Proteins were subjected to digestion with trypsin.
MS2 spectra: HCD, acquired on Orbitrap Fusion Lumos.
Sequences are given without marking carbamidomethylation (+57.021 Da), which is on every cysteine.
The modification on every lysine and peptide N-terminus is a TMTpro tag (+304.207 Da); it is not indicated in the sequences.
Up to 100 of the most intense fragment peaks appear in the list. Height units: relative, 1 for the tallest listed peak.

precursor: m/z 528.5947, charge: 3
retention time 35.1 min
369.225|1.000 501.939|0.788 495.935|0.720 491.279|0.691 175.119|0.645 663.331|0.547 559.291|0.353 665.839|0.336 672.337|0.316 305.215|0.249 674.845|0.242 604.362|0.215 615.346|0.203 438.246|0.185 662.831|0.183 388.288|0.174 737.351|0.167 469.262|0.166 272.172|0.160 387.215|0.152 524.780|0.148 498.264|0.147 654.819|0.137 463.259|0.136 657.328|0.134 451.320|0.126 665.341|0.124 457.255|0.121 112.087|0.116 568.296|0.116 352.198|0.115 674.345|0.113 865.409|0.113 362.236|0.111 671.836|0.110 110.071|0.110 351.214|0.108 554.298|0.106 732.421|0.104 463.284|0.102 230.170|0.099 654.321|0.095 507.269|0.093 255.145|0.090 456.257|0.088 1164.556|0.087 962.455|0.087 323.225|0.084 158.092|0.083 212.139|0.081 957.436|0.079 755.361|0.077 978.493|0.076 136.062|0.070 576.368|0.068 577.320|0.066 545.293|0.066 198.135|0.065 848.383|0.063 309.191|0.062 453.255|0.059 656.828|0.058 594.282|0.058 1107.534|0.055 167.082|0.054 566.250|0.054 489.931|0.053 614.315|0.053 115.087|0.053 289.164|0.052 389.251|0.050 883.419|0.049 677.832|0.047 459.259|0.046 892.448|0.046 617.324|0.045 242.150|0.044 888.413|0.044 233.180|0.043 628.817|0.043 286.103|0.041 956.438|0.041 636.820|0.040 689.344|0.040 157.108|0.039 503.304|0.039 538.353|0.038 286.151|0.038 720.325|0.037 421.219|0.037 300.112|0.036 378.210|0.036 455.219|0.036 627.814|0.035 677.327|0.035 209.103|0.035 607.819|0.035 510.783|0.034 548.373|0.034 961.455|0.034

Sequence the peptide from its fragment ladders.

With a charge of 3+, the precursor at m/z 528.5947 amounts to 1582.762 Da as a neutral molecule.

y series, C-terminal residue first, counted from water plus a proton (19.018):
y1 175.119: +156.101 = R
y2 272.172: +97.053 = P
y3 369.225: +97.053 = P
Gap from the last y ion to MH+: 1214.54 = a gap, left open

In the b series, reading runs from the N-terminus and begins at a proton (1.007):
b1 362.236: +361.229 = G with the terminal +304.21
b2 491.279: +129.043 = E
b3 604.362: +113.083 = L/I
b4 732.421: +128.059 = Q
b5 892.448: +160.027 = C(+57.02)

The complement of y 369.225 lies 323.10 from b 892.448: a gap that may be C(+57.02) + Y (this step gives no order)

Putting the steps together: GELQC[323.10]PPR. This is not a full sequence. L stands for leucine or isoleucine, which have the same mass.

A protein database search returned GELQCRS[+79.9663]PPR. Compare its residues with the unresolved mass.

323.10 = RS[+79.9663] (calculated 323.099)
The whole peptide comes to 1582.761 Da, against 1582.762 measured.

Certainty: 99%
Labelled peaks: 369.225 -> y3, 495.935 -> p-H3PO4+++, 491.279 -> b2, 175.119 -> y1, 559.291 -> b7-H3PO4++, 305.215 -> cleaved tag, 604.362 -> b3, 438.246 -> y4-H3PO4, 272.172 -> y2, 524.780 -> b6++, 498.264 -> y8-H3PO4++, 112.087 -> immonium R-NH3, 352.198 -> y3-NH3, 362.236 -> b1, 351.214 -> y3-H2O, 732.421 -> b4, 463.284 -> a2, 255.145 -> y2-NH3, 158.092 -> y1-NH3, 576.368 -> a3, 892.448 -> b5, 157.108 -> y1-H2O, 607.819 -> b8-H3PO4++